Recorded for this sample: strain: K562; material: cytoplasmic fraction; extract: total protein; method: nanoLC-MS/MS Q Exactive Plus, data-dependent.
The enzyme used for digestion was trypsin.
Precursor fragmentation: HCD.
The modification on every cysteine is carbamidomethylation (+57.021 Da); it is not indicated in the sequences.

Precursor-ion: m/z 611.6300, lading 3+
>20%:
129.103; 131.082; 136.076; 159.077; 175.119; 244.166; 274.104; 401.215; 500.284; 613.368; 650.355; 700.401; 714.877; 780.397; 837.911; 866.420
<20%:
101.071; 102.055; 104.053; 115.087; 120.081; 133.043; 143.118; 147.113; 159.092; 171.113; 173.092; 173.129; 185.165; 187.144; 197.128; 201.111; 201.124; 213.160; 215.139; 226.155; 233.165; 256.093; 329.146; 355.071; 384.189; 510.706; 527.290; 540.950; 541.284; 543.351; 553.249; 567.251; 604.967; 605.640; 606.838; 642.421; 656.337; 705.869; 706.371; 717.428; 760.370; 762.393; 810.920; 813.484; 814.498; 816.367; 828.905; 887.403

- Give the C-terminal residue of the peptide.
  Arginine, R.

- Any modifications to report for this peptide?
  None.

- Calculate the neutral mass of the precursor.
  Using (m/z − 1.00728) × 3, the mass is 1831.868 Da.

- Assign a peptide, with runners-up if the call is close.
  TGDMESQRDLSLVPER
Assignment confidence: 99%

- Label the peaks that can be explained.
  Q immonium 101.071 | E immonium 102.055 | M immonium 104.053 | a2 131.082 | b2 159.077 | internal-LS-CO 173.129 | y1 175.119 | internal-LV-CO 185.165 | internal-VP 197.128 | y3++ 201.111 | internal-LS 201.124 | internal-LV 213.160 | b3-H2O 256.093 | b3 274.104 | y3-NH3 384.189 | y3 401.215 | y4 500.284 | b9++ 510.706 | b10++ 567.251 | y10++ 606.838 | y5 613.368 | y11++ 650.355 | y6 700.401 | y12-H2O++ 705.869 | y12-H2O++ isotope 706.371 | y12++ 714.877 | y13++ 780.397 | y7 813.484 | y14-H2O++ 828.905 | y14++ 837.911 | y15++ 866.420

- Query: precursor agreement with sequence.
  The error is -2.9 ppm relative to the theoretical m/z of 611.6318.

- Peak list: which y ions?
  y1, y3, y4, y5, y6, y7, y10, y11, y12, y13, y14 and y15.

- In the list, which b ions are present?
  b2, b3, b9 and b10.